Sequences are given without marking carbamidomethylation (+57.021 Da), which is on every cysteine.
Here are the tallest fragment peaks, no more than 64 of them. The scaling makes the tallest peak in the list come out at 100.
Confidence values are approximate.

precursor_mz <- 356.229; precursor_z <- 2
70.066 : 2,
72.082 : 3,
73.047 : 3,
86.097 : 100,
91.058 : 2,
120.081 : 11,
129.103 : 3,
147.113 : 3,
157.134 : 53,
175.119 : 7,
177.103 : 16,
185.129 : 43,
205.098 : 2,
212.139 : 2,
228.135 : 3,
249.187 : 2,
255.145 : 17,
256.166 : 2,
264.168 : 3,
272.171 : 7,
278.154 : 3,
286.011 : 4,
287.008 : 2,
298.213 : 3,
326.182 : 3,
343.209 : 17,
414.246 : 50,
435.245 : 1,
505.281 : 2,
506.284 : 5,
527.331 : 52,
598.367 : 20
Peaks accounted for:
70.066,Imm-P
86.097,Imm-L/I
157.134,a2
175.119,y1
185.129,b2
255.145,y2-NH3
256.166,ALA internal
264.168,y5++
272.171,y2
298.213,b3
326.182,y3-NH3
343.209,y3
414.246,y4
527.331,y5
598.367,y6
Best candidate: LALAAPR, probability 0.35; or IALAAPR, probability 0.30; or LAIAAPR, probability 0.30
Neutral mass: 710.443 Da

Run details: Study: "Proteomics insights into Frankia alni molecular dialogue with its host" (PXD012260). Taxonomy: Frankia alni ACN14a. Recorded for this sample: strain: ACN14a. Protein cleavage by trypsin. Tandem mass spectra were obtained on Q Exactive.